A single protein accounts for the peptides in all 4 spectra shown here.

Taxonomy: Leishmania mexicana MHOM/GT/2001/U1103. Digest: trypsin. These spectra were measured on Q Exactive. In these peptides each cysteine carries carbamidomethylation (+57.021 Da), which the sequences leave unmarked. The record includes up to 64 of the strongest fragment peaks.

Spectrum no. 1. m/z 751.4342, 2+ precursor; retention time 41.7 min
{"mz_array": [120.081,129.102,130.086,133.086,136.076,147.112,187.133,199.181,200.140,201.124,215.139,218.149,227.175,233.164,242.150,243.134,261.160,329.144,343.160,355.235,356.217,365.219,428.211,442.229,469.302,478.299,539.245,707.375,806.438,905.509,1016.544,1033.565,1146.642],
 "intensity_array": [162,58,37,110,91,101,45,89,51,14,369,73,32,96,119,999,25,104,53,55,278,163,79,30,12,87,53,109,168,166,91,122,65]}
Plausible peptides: {"IELLQVVNDIFAK": 0.99}
Ion assignments:
* 147.112 = y1
* 218.149 = y2
* 365.219 = y3
* 478.299 = y4
* 707.375 = y6
* 806.438 = y7
* 905.509 = y8
* 1033.565 = y9
* 1146.642 = y10
* 243.134 = b2
* 356.217 = b3
* 469.302 = b4
* 129.102 = y1-H2O
* 130.086 = y1-NH3
* 200.140 = y2-H2O
* 201.124 = y2-NH3
* 1016.544 = y9-NH3
* 215.139 = a2
* 199.181 = LL-CO internal
* 227.175 = LL internal
* 233.164 = IF-CO internal
* 242.150 = LQ internal
* 261.160 = IF internal
* 329.144 = VND internal
* 343.160 = NDI internal
* 355.235 = LLQ internal
* 428.211 = VVND internal
* 442.229 = VNDI internal
* 120.081 = imm. F

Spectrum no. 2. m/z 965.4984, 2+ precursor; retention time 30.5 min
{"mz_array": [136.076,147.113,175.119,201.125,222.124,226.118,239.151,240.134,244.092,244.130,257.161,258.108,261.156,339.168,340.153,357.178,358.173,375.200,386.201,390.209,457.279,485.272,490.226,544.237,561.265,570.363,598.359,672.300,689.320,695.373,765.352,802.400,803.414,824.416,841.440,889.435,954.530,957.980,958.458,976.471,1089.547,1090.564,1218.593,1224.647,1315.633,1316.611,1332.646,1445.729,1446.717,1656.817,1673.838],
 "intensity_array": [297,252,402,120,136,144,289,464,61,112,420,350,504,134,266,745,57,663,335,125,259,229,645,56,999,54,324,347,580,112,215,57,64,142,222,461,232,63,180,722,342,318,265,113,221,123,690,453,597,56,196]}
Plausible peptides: {"KQEVLNELSSLQADNNK": 0.99}
Ion assignments:
* 147.113 = y1
* 261.156 = y2
* 375.200 = y3
* 490.226 = y4
* 561.265 = y5
* 689.320 = y6
* 802.400 = y7
* 889.435 = y8
* 976.471 = y9
* 1089.547 = y10
* 1218.593 = y11
* 1332.646 = y12
* 1445.729 = y13
* 1673.838 = y15
* 257.161 = b2
* 386.201 = b3
* 485.272 = b4
* 598.359 = b5
* 841.440 = b7
* 954.530 = b8
* 244.130 = y2-NH3
* 358.173 = y3-NH3
* 544.237 = y5-NH3
* 672.300 = y6-NH3
* 958.458 = y9-H2O
* 1315.633 = y12-NH3
* 1656.817 = y15-NH3
* 239.151 = b2-H2O
* 240.134 = b2-NH3
* 695.373 = b6-NH3
* 824.416 = b7-NH3
* 1224.647 = b11-NH3
* 457.279 = a4
* 570.363 = a5
* 201.125 = LS internal
* 244.092 = NE internal
* 258.108 = QE internal
* 339.168 = QEV-H2O internal
* 357.178 = QEV internal

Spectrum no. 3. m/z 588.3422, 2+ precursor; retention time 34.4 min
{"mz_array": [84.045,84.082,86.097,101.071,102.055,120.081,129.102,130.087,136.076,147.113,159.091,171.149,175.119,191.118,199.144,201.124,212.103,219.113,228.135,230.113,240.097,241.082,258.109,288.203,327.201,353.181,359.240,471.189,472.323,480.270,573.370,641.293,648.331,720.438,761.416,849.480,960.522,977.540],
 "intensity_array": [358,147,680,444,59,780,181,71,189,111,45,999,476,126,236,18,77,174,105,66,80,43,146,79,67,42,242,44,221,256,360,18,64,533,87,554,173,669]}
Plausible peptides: {"VVQEFTLAIR": 0.99}
Ion assignments:
* 175.119 = y1
* 288.203 = y2
* 359.240 = y3
* 472.323 = y4
* 573.370 = y5
* 720.438 = y6
* 849.480 = y7
* 977.540 = y8
* 199.144 = b2
* 327.201 = b3
* 960.522 = y8-NH3
* 480.270 = y8-H2O^2
* 171.149 = a2
* 228.135 = VQ internal
* 230.113 = QE-CO internal
* 240.097 = QE-H2O internal
* 258.109 = QE internal
* 84.045 = imm. E-H2O
* 86.097 = imm. L/I
* 101.071 = imm. Q
* 102.055 = imm. E
* 120.081 = imm. F

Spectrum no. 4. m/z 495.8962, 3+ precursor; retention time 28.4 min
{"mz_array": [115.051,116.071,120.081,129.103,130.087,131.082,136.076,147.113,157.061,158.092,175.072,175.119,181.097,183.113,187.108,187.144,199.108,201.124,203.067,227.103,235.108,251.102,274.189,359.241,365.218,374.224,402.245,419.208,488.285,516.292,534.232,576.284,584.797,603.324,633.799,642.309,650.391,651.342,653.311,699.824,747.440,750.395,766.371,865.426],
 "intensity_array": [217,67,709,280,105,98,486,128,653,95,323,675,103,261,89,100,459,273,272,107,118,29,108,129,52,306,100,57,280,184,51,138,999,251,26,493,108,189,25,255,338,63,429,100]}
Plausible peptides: {"SDDFRDFSNQVR": 0.99}
Ion assignments:
* 175.119 = y1
* 274.189 = y2
* 402.245 = y3
* 516.292 = y4
* 603.324 = y5
* 750.395 = y6
* 865.426 = y7
* 584.797 = y9^2
* 642.309 = y10^2
* 699.824 = y11^2
* 203.067 = b2
* 158.092 = y1-NH3
* 576.284 = y9-NH3^2
* 633.799 = y10-NH3^2
* 175.072 = a2
* 235.108 = FS internal
* 419.208 = DFR internal
* 534.232 = DDFR internal
* 120.081 = imm. F

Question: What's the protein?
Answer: Intraflagellar transport protein 81 homolog (LMXM_33_0230, E9B4J1).

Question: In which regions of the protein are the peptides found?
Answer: IELLQVVNDIFAK (59-71), KQEVLNELSSLQADNNK (380-396), SDDFRDFSNQVR (420-431), VVQEFTLAIR (515-524).

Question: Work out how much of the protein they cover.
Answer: Covered: 52 of 719 residues = 7%.